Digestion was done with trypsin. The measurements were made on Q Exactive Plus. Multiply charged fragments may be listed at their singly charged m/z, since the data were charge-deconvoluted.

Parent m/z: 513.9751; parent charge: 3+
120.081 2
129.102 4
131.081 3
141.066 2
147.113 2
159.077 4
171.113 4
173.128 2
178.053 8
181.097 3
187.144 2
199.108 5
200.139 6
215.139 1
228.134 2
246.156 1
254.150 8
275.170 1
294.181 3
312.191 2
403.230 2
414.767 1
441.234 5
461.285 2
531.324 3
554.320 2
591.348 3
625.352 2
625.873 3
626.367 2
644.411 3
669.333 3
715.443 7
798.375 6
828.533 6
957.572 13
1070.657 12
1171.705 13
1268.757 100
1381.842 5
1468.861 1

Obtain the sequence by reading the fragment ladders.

Taking the precursor at m/z 513.9751 with its charge of 3+, we get a neutral mass of 1538.903 Da.

For the y series, read from the C-terminus and start from water plus a proton (19.018):
y1 147.113: +128.095 = K
y(n) 275.170: +128.057 = possibly Q, or A + G
y(n) 403.230: +128.060 = Q
y(n) 531.324: +128.094 = K
y(n) 644.411: +113.087 = L/I
y(n) 715.443: +71.032 = A
y(n) 828.533: +113.090 = L/I
y(n) 957.572: +129.039 = E
y(n) 1070.657: +113.085 = L/I
y(n) 1171.705: +101.048 = T
y(n) 1268.757: +97.052 = P
y(n) 1381.842: +113.085 = L/I
y(n) 1468.861: +87.019 = S
MH+ exceeds the last y ion by 71.05, corresponding to A

So far the sequence reads ASLPTLELALKQ<gap 128.057>K, with masses in place of the unread parts. L is written for L/I.

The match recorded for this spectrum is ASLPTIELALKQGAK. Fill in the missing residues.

128.057: GA, 128.059 by calculation
Its calculated mass is 1538.903 Da, and the precursor gives 1538.903.

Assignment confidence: high, 99%
Explained peaks:
129.10	y1-H2O
131.08	a2
141.07	b2-H2O
147.11	y1
159.08	b2
171.11	internal PT-CO
181.10	internal PT-H2O
187.14	internal TI-CO
199.11	internal PT
200.14	y2-H2O
215.14	internal TI
254.15	b3-H2O
275.17	y3
294.18	internal LPT-H2O
312.19	internal LPT
403.23	y4
414.77	y8(2+)
441.23	internal PTIE
461.29	y13(3+)
531.32	y5
554.32	internal PTIEL
625.35	internal PTIELA
625.87	y12-H2O(2+)
626.37	y12-NH3(2+)
644.41	y6
715.44	y7
828.53	y8
957.57	y9
1070.66	y10
1171.71	y11
1268.76	y12
1381.84	y13
1468.86	y14